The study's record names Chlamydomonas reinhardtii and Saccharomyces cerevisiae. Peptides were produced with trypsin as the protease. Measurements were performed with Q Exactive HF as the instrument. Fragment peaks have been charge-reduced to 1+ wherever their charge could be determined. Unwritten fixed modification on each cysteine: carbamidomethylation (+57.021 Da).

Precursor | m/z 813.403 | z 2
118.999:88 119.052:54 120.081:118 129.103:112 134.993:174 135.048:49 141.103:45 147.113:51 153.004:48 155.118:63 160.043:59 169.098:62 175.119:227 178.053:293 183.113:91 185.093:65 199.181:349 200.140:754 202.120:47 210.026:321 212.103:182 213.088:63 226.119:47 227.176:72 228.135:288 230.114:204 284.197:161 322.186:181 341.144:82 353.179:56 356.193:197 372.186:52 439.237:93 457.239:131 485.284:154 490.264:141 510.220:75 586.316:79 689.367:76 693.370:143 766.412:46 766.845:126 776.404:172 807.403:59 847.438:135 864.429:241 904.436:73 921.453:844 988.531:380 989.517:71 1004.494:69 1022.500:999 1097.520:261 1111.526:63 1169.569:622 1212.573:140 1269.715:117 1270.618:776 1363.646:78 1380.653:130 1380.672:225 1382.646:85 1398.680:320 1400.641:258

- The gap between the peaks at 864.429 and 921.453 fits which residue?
  Taking the difference yields 57.024, in agreement with glycine (G), residue mass 57.021.

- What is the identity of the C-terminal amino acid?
  Arginine, R.

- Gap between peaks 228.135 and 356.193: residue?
  The interval measures 128.058 and matches glutamine (Q), residue mass 128.059.

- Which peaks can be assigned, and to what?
  120.081 = imm. F; 175.119 = y1; 200.140 = a2; 202.120 = QT-CO internal; 212.103 = QT-H2O internal; 228.135 = b2; 230.114 = QT internal; 322.186 = y2; 356.193 = b3; 372.186 = GTNV internal; 439.237 = b4-H2O; 457.239 = b4; 490.264 = IQTF internal; 693.370 = y6; 807.403 = y7; 864.429 = y8; 904.436 = y9-NH3; 921.453 = y9; 1004.494 = y10-H2O; 1022.500 = y10; 1169.569 = y11; 1270.618 = y12; 1380.672 = y13-H2O; 1398.680 = y13

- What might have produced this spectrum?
  NIQTFTGGNGTNVFR
Confidence in the match: near certain